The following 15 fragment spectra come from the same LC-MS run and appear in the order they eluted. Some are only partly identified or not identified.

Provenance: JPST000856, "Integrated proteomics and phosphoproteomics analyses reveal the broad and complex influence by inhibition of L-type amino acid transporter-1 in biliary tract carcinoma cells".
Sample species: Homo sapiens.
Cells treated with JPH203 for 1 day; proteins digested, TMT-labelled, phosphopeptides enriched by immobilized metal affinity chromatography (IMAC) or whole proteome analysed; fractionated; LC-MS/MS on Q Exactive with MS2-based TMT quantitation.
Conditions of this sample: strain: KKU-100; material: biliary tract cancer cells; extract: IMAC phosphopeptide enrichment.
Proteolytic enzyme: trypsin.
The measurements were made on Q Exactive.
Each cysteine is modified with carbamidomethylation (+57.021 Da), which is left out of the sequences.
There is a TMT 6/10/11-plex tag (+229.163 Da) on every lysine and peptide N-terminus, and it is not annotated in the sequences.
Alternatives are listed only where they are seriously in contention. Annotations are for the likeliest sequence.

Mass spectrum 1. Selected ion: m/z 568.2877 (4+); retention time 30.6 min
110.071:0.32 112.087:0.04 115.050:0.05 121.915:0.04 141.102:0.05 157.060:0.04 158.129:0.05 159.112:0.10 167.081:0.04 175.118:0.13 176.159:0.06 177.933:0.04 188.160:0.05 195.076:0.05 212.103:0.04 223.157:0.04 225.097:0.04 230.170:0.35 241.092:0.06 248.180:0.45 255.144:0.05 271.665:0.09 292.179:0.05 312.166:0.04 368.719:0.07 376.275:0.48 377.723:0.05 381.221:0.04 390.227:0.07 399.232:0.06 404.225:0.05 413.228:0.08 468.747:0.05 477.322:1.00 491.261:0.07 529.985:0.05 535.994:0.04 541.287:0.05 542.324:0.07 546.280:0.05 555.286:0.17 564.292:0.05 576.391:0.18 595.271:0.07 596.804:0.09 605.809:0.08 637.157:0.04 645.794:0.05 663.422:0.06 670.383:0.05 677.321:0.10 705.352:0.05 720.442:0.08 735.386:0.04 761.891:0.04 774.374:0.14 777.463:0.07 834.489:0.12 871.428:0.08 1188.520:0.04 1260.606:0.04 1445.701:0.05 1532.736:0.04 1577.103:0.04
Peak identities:
376.275 y1
477.322 y2
576.391 y3
663.422 y4
720.442 y5
777.463 y6
834.489 y7
292.179 b4-H3PO4^2
670.383 b5-H3PO4
404.225 b6-H3PO4^2
491.261 b8-H3PO4^2
555.286 b9-H3PO4^2
595.271 b9-H2O^2
605.809 b10-H3PO4^2
645.794 b10-H2O^2
115.050 internal-GG
225.097 internal-SH
110.071 immonium H
112.087 immonium R-NH3
230.170 intact tag
Possible identities: {"GRAS[+79.9663]SHSSQTQGGGSVTK": 0.70, "GRASS[+79.9663]HSSQTQGGGSVTK": 0.10, "GRASSHSS[+79.9663]QTQGGGSVTK": 0.10, "GRASSHS[+79.9663]SQTQGGGSVTK": 0.10}
Positional isomers that this scan does not fully resolve.

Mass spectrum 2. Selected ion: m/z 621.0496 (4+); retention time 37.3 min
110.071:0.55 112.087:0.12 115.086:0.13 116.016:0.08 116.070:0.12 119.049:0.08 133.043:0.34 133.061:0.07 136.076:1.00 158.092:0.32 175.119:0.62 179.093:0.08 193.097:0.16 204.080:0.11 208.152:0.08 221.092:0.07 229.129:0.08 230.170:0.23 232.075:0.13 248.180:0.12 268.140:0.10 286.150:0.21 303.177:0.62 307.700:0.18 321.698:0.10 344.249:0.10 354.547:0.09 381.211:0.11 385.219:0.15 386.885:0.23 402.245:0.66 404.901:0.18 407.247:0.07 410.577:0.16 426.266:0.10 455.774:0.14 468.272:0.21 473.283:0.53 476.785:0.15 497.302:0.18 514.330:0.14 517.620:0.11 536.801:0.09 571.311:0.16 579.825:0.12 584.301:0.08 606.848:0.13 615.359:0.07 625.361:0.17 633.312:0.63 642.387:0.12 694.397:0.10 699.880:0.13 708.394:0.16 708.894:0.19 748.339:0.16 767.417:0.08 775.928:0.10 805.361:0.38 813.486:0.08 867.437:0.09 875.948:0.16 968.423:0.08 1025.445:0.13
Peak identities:
175.119 y1
303.177 y3
402.245 y4
473.283 y5
633.312 y6
748.339 y7
805.361 y8
968.423 y9
1025.445 y10
514.330 b3
642.387 b4
321.698 b4^2
476.785 b7^2
158.092 y1-NH3
229.129 y2-NH3
286.150 y3-NH3
385.219 y4-NH3
426.266 b2-NH3
497.302 b3-NH3
625.361 b4-NH3
468.272 b7-NH3^2
536.801 b8-NH3^2
579.825 b9-H3PO4^2
708.394 b12-H3PO4^2
875.948 b15-H3PO4^2
193.097 internal-GY-CO
204.080 internal-CA-CO
221.092 internal-GY
232.075 internal-CA
110.071 immonium H
112.087 immonium R-NH3
133.043 immonium C(cam)
136.076 immonium Y
230.170 intact tag
708.894 b12-H3PO4^2 M+1
Possible identities: {"RGAQPGRHS[+79.9663]VTGYGDCAVGAR": 0.95, "RGAQPGRHSVT[+79.9663]GYGDCAVGAR": 0.05}
Positional isomers that this scan does not fully resolve.
Modified residues: phosphorylation on S9
Bond coverage: 12 of 20
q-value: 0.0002
Stretches of unproven order: R1-A3, P5-R7, H8-T11, G19-A20

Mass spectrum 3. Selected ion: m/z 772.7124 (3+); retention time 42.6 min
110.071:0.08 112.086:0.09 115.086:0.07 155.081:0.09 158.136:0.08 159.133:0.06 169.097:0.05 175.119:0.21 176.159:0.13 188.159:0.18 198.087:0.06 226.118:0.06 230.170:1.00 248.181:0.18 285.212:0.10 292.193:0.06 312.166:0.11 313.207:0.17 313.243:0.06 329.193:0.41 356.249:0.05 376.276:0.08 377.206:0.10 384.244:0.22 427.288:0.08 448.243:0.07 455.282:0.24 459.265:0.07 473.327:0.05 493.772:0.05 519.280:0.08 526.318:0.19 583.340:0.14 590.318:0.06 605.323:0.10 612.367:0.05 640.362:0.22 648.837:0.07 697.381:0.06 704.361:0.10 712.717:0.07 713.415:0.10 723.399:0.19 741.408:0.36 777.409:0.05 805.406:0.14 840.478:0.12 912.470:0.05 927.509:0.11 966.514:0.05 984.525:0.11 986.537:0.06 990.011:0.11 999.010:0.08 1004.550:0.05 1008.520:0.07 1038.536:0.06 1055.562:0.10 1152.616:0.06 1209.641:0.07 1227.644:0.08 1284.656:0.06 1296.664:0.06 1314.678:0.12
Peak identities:
175.119 y1
329.193 y3
459.265 y6^2
1004.550 y7
377.206 b1
448.243 b2
519.280 b3
590.318 b4
704.361 b6
805.406 b7
312.166 y3-NH3
986.537 y7-H2O
493.772 y7-H2O^2
1227.644 y10-H3PO4
1314.678 y11-H3PO4
384.244 b2-CH4SO
455.282 b3-CH4SO
526.318 b4-CH4SO
583.340 b5-CH4SO
640.362 b6-CH4SO
741.408 b7-CH4SO
840.478 b8-CH4SO
927.509 b9-CH4SO
984.525 b10-CH4SO
777.409 a7
112.086 immonium R-NH3
230.170 intact tag
Possible identities: {"M[+15.9949]AAAGGTVSGPS[+79.9663]SACKPGR": 0.55, "M[+15.9949]AAAGGTVSGPSS[+79.9663]ACKPGR": 0.35, "M[+15.9949]AAAGGTVS[+79.9663]GPSSACKPGR": 0.05}
Positional isomers that this scan does not fully resolve.

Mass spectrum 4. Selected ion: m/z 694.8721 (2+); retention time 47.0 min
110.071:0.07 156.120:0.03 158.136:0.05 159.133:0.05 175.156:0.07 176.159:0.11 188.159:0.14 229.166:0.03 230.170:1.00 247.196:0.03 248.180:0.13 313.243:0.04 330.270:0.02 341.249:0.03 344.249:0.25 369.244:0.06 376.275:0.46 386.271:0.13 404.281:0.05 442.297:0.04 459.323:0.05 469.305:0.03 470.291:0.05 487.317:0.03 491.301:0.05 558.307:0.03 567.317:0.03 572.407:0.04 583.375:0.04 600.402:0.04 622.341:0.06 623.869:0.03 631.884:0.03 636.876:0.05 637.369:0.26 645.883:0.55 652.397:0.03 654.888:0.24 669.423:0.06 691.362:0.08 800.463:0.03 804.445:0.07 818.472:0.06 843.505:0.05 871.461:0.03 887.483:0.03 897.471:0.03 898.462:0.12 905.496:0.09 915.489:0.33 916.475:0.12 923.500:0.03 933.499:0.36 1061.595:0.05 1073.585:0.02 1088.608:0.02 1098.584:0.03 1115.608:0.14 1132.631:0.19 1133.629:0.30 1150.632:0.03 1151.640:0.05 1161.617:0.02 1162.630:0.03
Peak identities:
376.275 y1
491.301 y2
622.341 y3
386.271 b1
487.317 b2
600.402 b3
691.362 y4-H3PO4
804.445 y5-H3PO4
905.496 y6-H3PO4
469.305 b2-H2O
470.291 b2-NH3
583.375 b3-NH3
669.423 b4-H3PO4
800.463 b5-H3PO4
915.489 b6-H3PO4
459.323 a2
572.407 a3
645.883 prec-H3PO4^2
230.170 intact tag
Possible identities: {"RTLS[+79.9663]MDK": 0.99}
Modified residues: phosphorylation on S4
Bond coverage: 6 of 6
Stretches of unproven order: none

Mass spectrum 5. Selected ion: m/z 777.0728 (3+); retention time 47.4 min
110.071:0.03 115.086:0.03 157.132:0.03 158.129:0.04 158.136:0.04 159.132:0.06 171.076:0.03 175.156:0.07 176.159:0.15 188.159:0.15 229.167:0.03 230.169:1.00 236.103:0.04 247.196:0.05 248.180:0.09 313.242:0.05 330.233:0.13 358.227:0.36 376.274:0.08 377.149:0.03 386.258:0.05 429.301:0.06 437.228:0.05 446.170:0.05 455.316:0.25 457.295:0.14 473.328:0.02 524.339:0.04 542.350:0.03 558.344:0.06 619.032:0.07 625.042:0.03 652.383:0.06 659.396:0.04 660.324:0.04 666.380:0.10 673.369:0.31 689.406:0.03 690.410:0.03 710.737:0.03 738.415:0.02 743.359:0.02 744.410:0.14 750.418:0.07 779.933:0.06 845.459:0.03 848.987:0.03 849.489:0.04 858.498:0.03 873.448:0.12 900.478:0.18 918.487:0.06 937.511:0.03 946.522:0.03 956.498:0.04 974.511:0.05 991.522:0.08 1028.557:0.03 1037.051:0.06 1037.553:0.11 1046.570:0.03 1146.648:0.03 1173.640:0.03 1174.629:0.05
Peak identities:
377.149 y3
358.227 b1
457.295 b2
558.344 b3
673.369 b4
744.410 b5
873.448 b6
666.380 b8^2
446.170 y4-H3PO4
900.478 y6-H3PO4
779.933 y10-H3PO4^2
937.511 y13-H3PO4^2
330.233 a1
429.301 a2
845.459 a6
230.169 intact tag
Possible identities: {"QVTDAETKPKS[+79.9663]PCT": 0.90}
Modified residues: phosphorylation on S11
Bond coverage: 8 of 13
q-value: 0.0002
Stretches of unproven order: T7-K8, P9-S11, P12-T14

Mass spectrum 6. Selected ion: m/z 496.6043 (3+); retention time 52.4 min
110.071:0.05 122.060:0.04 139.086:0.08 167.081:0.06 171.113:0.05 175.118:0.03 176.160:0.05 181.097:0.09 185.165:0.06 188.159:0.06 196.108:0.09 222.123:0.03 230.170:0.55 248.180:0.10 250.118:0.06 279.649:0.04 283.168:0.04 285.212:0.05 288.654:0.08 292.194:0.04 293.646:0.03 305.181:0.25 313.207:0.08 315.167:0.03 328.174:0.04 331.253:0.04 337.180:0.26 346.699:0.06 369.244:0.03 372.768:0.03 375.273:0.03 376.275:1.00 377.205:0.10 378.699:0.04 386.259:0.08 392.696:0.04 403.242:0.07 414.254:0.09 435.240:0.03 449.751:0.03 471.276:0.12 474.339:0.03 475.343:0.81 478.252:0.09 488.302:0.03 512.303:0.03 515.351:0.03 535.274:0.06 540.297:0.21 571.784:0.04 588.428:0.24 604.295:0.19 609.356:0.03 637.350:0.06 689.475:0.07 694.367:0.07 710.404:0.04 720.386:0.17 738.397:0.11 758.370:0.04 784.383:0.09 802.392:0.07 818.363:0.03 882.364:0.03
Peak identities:
376.275 y1
475.343 y2
588.428 y3
689.475 y4
377.205 b1
478.252 b2
535.274 b3
414.254 b2-CH4SO
471.276 b3-CH4SO
604.295 b4-H3PO4
802.392 b6-H3PO4
882.364 b6-H2O
230.170 intact tag
Possible identities: {"M[+15.9949]TGS[+79.9663]PTLVK": 0.99}
Modified residues: oxidation on M1 and phosphorylation on S4
Bond coverage: 7 of 8
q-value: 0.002
Stretches of unproven order: S4-P5

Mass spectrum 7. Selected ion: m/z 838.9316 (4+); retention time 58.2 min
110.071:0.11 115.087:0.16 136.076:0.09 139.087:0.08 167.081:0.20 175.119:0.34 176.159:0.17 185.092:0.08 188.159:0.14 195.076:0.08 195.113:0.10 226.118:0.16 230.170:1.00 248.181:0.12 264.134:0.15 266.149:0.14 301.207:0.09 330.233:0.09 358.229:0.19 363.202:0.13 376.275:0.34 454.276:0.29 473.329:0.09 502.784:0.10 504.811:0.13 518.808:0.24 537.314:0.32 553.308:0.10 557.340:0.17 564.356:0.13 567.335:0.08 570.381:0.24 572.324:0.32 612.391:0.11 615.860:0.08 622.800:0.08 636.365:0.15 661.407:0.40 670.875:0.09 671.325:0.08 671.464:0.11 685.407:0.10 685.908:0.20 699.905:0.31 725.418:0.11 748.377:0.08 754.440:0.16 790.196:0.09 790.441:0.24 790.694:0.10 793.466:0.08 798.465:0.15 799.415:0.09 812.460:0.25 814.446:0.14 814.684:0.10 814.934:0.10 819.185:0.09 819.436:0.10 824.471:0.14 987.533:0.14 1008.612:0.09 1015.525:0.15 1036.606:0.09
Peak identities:
376.275 y1
564.356 y3
661.407 y4
824.471 y5
725.418 y11^2
358.229 b1
572.324 b3
685.407 b4
814.446 b5
1015.525 b7
330.233 a1
987.533 a7
136.076 immonium Y
230.170 intact tag
Possible identities: {"QVDLESNPQNRS[+79.9663]PESRPSVVYPSTK": 0.60, "QVDLESNPQNRSPES[+79.9663]RPSVVYPSTK": 0.15, "QVDLESNPQNRSPESRPS[+79.9663]VVYPSTK": 0.10}
Positional isomers that this scan does not fully resolve.

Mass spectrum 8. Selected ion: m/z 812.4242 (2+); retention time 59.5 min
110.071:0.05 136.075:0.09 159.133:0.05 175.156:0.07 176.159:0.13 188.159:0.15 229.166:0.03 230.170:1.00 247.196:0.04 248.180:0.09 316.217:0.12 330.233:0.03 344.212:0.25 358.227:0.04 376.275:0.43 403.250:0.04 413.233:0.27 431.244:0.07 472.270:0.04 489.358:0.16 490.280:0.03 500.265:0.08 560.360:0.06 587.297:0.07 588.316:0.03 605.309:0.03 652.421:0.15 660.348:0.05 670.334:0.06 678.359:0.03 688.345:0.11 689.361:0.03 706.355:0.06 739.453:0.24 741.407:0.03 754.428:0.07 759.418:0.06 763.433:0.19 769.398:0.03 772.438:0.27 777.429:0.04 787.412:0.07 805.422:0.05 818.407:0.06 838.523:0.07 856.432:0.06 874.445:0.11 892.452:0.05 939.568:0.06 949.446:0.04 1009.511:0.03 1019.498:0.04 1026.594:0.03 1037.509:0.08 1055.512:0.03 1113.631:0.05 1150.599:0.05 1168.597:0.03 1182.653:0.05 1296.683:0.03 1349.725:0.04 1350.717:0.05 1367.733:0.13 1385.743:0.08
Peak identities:
376.275 y1
489.358 y2
652.421 y3
739.453 y4
838.523 y5
939.568 y6
1026.594 y7
1113.631 y8
344.212 b1
1182.653 y9-H3PO4
413.233 b2-H3PO4
500.265 b3-H3PO4
587.297 b4-H3PO4
688.345 b5-H3PO4
787.412 b6-H3PO4
874.445 b7-H3PO4
1037.509 b8-H3PO4
1150.599 b9-H3PO4
316.217 a1
763.433 prec-H3PO4^2
136.075 immonium Y
230.170 intact tag
Possible identities: {"NS[+79.9663]SSTVSYLK": 0.65, "NSS[+79.9663]STVSYLK": 0.25}
Positional isomers that this scan does not fully resolve.

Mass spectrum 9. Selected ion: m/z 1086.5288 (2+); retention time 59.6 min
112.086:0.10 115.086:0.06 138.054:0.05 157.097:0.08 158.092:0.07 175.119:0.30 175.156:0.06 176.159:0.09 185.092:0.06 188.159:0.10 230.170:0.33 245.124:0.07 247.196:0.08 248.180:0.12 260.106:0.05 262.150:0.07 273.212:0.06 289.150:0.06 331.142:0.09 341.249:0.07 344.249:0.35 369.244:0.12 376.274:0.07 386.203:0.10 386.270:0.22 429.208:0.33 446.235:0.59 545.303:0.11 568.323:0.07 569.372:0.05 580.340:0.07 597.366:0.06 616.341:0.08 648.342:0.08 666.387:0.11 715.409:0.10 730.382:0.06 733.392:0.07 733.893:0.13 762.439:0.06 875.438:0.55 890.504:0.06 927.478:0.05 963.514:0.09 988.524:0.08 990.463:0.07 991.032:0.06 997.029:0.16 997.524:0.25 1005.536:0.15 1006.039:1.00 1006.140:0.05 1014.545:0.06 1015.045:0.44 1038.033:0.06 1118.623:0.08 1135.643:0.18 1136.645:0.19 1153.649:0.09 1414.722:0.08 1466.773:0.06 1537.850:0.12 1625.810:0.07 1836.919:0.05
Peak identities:
175.119 y1
262.150 y2
446.235 y4
545.303 y5
616.341 y6
715.409 y7
875.438 y8
990.463 y9
386.270 b1
158.092 y1-NH3
245.124 y2-NH3
429.208 y4-NH3
597.366 b3-CH4SO
730.382 b4-H3PO4
331.142 internal-CVA
112.086 immonium R-NH3
230.170 intact tag
Possible identities: {"RM[+15.9949]QS[+79.9663]LQLDCVAVPSSR": 0.99}
Modified residues: oxidation on M2 and phosphorylation on S4
Bond coverage: 9 of 15
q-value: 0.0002
Stretches of unproven order: M2-L7, P13-S14

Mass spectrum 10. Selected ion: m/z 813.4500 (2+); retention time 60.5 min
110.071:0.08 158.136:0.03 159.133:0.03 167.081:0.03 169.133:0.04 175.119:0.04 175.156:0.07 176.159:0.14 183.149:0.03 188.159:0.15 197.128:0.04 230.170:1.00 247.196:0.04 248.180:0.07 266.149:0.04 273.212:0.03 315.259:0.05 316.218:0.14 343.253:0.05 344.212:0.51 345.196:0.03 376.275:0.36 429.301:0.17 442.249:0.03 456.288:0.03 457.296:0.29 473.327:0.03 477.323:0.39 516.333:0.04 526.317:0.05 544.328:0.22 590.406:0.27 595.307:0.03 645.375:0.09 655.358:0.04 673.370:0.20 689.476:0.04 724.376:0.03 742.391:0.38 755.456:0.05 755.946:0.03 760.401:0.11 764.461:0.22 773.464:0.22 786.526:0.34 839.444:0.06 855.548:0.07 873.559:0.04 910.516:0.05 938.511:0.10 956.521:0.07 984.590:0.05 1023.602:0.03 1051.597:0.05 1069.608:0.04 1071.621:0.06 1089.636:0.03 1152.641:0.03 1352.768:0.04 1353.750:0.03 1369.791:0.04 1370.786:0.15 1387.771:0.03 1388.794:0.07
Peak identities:
376.275 y1
477.323 y2
590.406 y3
689.476 y4
786.526 y5
344.212 b1
457.296 b2
544.328 b3
673.370 b4
855.548 y6-H3PO4
984.590 y7-H3PO4
1071.621 y8-H3PO4
526.317 b3-H2O
655.358 b4-H2O
742.391 b5-H3PO4
839.444 b6-H3PO4
938.511 b7-H3PO4
1051.597 b8-H3PO4
1152.641 b9-H3PO4
316.218 a1
429.301 a2
516.333 a3
645.375 a4
764.461 prec-H3PO4^2
169.133 internal-PV-CO
197.128 internal-PV
230.170 intact tag
Possible identities: {"NLSES[+79.9663]PVITK": 0.99}
Modified residues: phosphorylation on S5
Bond coverage: 9 of 9
Stretches of unproven order: none

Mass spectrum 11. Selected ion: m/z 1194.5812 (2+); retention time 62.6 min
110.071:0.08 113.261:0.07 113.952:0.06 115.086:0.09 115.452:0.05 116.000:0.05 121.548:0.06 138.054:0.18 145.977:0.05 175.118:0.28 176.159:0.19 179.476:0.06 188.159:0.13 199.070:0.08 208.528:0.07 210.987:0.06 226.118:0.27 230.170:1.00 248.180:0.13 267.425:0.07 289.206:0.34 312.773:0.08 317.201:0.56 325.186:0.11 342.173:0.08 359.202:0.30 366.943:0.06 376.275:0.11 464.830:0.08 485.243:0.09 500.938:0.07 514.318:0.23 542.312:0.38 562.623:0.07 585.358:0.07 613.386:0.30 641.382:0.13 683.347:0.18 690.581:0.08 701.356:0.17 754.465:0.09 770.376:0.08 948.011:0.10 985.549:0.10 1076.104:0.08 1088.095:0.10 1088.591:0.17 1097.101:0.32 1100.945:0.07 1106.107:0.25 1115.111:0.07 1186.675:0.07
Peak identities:
175.118 y1
359.202 y3
701.356 y7
317.201 b1
542.312 b3
641.382 b4
754.465 b5
985.549 b8
342.173 y3-NH3
485.243 y5-H2O
683.347 y7-H2O
770.376 y8-H3PO4
289.206 a1
514.318 a3
613.386 a4
325.186 internal-PQV
230.170 intact tag
Possible identities: {"SPQVLGSSLS[+79.9663]VRS[+79.9663]PTGSPSR": 0.65, "SPQVLGS[+79.9663]SLSVRS[+79.9663]PTGSPSR": 0.10, "SPQVLGSS[+79.9663]LSVRS[+79.9663]PTGSPSR": 0.05, "SPQVLGSSLS[+79.9663]VRSPTGS[+79.9663]PSR": 0.05}
Positional isomers that this scan does not fully resolve.

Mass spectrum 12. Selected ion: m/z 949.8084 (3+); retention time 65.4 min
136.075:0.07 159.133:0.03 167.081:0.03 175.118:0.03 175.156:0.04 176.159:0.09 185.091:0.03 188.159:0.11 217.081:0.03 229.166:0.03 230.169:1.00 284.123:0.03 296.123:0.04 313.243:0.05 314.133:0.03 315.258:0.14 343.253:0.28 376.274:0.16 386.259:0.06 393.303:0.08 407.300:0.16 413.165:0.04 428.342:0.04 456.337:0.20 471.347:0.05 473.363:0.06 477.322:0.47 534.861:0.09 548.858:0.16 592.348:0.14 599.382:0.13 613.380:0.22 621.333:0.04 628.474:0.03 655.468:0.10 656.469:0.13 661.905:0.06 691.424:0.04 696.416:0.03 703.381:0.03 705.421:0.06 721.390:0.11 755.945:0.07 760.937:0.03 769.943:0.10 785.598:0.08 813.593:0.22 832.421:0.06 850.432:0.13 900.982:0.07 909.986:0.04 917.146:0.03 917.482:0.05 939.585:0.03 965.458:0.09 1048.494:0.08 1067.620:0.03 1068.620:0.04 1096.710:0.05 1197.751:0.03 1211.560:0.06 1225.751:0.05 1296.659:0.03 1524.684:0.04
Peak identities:
376.274 y1
477.322 y2
592.348 y3
721.390 y4
850.432 y5
965.458 y6
343.253 b1
456.337 b2
813.593 b3
407.300 b3^2
1096.710 b6
548.858 b6^2
1225.751 b7
613.380 b7^2
661.905 b8^2
705.421 b9^2
769.943 b10^2
703.381 y4-H2O
832.421 y5-H2O
1048.494 y7-H3PO4
1211.560 y8-H3PO4
1524.684 y11-H3PO4
696.416 b9-H2O^2
760.937 b10-H2O^2
315.258 a1
428.342 a2
785.598 a3
1197.751 a7
917.146 prec-H3PO4^3
167.081 internal-PS-H2O
185.091 internal-PS
217.081 internal-SE
284.123 internal-PGE
296.123 internal-EPS-H2O
314.133 internal-EPS
413.165 internal-PGEE
471.347 internal-LK
136.075 immonium Y
230.169 intact tag
917.482 prec-H3PO4^3 M+1
Possible identities: {"LLKPGEEPSEYT[+79.9663]DEEDTK": 0.95}
Modified residues: phosphorylation on T12
Bond coverage: 14 of 17
Stretches of unproven order: P4-E6, Y11-T12

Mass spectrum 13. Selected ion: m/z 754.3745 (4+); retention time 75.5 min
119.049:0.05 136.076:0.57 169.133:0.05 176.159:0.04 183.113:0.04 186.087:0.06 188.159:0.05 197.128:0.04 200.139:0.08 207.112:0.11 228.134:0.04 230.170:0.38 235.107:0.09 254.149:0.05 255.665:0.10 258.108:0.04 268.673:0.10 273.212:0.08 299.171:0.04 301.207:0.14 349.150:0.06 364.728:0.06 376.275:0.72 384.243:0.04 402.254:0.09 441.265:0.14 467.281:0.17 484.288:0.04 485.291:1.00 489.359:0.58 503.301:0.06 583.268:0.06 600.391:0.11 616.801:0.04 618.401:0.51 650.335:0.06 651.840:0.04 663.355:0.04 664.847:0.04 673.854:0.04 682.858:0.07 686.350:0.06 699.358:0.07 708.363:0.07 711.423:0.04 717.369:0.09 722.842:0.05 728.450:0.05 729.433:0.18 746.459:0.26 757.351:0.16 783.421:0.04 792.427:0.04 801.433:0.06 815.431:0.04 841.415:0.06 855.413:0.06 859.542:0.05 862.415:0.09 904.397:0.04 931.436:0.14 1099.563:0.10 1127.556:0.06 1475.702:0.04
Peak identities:
376.275 y1
489.359 y2
618.401 y3
746.459 y4
859.542 y5
301.207 b1
402.254 b2
583.268 b3
616.801 b9^2
722.842 b11^2
904.397 b14^2
600.391 y3-H2O
728.450 y4-H2O
729.433 y4-NH3
364.728 y4-H2O^2
384.243 b2-H2O
485.291 b3-H3PO4
673.854 b11-H3PO4^2
757.351 b12-H3PO4^2
855.413 b14-H3PO4^2
273.212 a1
169.133 internal-PV-CO
186.087 internal-QG
197.128 internal-PV
200.139 internal-NL-CO
207.112 internal-YA-CO
228.134 internal-NL
235.107 internal-YA
258.108 internal-QE
299.171 internal-ANL
349.150 internal-YAN
650.335 internal-PPNQGR
136.076 immonium Y
230.170 intact tag
Possible identities: {"ATT[+79.9663]PPNQGRPDS[+79.9663]PVYANLQELK": 0.95}
Modified residues: phosphorylation on T3 and phosphorylation on S12
Bond coverage: 11 of 21
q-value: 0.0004
Stretches of unproven order: P4-R9, P10-D11, S12-V14, Y15-N17

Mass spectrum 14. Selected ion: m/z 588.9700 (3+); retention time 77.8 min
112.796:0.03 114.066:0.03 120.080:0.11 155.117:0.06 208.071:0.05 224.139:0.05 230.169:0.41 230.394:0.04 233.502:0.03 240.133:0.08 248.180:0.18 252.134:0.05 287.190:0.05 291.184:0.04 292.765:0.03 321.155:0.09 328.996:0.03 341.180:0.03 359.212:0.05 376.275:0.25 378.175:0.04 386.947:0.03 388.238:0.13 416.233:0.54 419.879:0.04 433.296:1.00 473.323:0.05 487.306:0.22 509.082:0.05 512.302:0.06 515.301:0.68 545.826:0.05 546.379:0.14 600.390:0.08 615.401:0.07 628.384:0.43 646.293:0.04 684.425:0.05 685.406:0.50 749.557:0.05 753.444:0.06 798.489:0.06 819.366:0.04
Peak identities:
376.275 y1
433.296 y2
546.379 y3
287.190 b1
416.233 b2
515.301 b3
628.384 b4
685.406 b5
798.489 b6
615.401 y4-H3PO4
388.238 a2
487.306 a3
600.390 a4
230.169 intact tag
Possible identities: {"GEVLGLS[+79.9663]SS[+79.9663]LGK": 0.55, "GEVLGLSS[+79.9663]S[+79.9663]LGK": 0.25, "GEVLGLS[+79.9663]S[+79.9663]SLGK": 0.20}
Positional isomers that this scan does not fully resolve.

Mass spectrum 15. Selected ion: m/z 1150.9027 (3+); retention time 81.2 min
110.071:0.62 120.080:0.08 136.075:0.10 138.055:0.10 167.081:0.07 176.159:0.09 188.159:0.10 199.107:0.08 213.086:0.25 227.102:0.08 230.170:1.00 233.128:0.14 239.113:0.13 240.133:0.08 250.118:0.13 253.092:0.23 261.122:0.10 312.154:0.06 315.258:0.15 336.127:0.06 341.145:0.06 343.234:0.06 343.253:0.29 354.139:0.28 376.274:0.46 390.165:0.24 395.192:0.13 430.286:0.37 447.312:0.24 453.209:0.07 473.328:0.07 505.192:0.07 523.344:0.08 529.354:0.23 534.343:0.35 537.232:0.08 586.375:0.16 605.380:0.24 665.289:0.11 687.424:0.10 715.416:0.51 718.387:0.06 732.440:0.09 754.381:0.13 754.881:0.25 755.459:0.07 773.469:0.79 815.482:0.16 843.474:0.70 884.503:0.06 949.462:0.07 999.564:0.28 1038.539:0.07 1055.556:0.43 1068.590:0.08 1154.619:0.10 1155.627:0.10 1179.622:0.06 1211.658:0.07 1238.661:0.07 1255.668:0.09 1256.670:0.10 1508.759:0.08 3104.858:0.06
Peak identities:
376.274 y1
447.312 y2
534.343 y3
605.380 y4
773.469 y6
999.564 y8
343.253 b1
430.286 b2
529.354 b3
586.375 b4
715.416 b5
843.474 b6
1055.556 b8
1154.619 b9
1255.668 b10
754.381 b12^2
755.459 y6-H2O
884.503 y7-H2O
1068.590 y9-H3PO4
315.258 a1
687.424 a5
815.482 a6
199.107 internal-PE-CO
213.086 internal-PD
227.102 internal-PE
233.128 internal-PY-CO
239.113 internal-TH
240.133 internal-PAA
253.092 internal-HD
261.122 internal-PY
312.154 internal-PDV
336.127 internal-THD-H2O
341.145 internal-QPD
354.139 internal-THD
390.165 internal-PYE
395.192 internal-PEPA
453.209 internal-DVTH
505.192 internal-DPYE
537.232 internal-PYEF
665.289 internal-PDVTHD
110.071 immonium H
120.080 immonium F
136.075 immonium Y
230.170 intact tag
1155.627 b9 M+1
1256.670 b10 M+1
Possible identities: {"LSVGEQPDVTHDPYEFLQS[+79.9663]PEPAASAK": 0.98}
Modified residues: phosphorylation on S19
Bond coverage: 16 of 26
Stretches of unproven order: P7-D8, H11-D12, P13-S19, P20-E21, P22-A23